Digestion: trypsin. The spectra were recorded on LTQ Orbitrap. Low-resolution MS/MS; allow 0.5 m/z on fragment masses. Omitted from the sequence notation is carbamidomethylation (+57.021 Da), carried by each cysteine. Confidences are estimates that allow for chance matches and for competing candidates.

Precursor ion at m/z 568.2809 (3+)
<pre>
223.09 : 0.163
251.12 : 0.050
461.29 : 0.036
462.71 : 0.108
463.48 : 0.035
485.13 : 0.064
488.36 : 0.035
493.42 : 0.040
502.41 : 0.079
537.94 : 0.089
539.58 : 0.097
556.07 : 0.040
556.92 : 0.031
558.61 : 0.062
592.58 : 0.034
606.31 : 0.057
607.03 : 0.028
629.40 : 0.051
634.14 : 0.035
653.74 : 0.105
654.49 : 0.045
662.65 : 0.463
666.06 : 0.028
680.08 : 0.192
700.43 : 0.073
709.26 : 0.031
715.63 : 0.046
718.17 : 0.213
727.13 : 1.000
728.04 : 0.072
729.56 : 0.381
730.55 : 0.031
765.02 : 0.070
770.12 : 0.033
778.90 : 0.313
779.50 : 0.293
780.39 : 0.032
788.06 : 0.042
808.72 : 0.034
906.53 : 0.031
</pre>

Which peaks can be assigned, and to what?
y5: 629.40
y6: 700.43
y8^2: 462.71
y12^2: 662.65
y13^2: 727.13
y14^3: 539.58
b2: 251.12
b9^2: 502.41
b10^2: 537.94
b11^2: 606.31
b12^2: 680.08
b13^2: 729.56
b14^2: 778.90
y8-H2O: 906.53
y13-H2O^2: 718.17
a2: 223.09
y12-H2O^2 or y12-NH3^2: 653.74

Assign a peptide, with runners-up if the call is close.
SYEGGRESHAHFVVK
How sure: 99%
Also possible: none found

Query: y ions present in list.
y5, y6, y8, y12, y13 and y14.

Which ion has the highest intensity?
m/z 727.13 corresponds to y13^2, i.e. the last 13 residues (EGGRESHAHFVVK), charge 2+.

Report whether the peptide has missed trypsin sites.
Yes, 1; the enzyme did not cut after R6.

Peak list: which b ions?
b2, b9, b10, b11, b12, b13 and b14.